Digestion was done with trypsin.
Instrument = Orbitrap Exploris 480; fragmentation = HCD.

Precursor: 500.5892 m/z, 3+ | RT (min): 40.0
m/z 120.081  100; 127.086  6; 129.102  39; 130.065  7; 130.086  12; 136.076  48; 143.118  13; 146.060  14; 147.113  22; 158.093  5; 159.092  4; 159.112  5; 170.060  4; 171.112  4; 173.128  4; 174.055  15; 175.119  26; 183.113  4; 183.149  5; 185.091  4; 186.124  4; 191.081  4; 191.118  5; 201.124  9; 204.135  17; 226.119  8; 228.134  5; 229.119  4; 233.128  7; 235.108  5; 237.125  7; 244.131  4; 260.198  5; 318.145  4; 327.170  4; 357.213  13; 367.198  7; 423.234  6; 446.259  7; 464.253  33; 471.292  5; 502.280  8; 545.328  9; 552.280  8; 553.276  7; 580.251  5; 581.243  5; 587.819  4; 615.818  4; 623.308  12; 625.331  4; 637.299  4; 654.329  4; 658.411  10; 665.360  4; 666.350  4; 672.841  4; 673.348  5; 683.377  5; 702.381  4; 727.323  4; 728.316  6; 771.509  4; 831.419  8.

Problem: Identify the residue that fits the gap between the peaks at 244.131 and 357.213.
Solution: gap=113.082; residue=leucine or isoleucine (L/I); residue mass=113.084

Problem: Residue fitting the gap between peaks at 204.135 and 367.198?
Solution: The spacing comes out at 163.063. That corresponds to tyrosine (Y), residue mass 163.063.

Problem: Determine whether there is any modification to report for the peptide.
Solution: Yes, the following: oxidation to kynurenine on W8.

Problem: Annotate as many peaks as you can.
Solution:
147.113 → y1
204.135 → y2
367.198 → y3
464.253 → y4
654.329 → y5
244.131 → b2
357.213 → b3
683.377 → b6
129.102 → y1-H2O
130.086 → y1-NH3
186.124 → y2-H2O
637.299 → y5-NH3
226.119 → b2-H2O
665.360 → b6-H2O
666.350 → b6-NH3
318.145 → int PYG
327.170 → int PQT
136.076 → immonium Y
159.092 → immonium W

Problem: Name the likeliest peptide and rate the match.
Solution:
1. KDLPQTYW(kyn)PYGK - 0.90

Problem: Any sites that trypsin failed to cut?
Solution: The enzyme failed to cut after K1, giving a count of 1.

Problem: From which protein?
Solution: GDSL esterase/lipase ESM1 (ESM1, Q9LJG3), residues 57 to 68; it is shared, with other genes numbering 2.

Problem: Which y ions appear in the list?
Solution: y1, y2, y3, y4 and y5.

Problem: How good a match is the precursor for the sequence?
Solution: +0.1 ppm, based on a calculated m/z of 500.5892.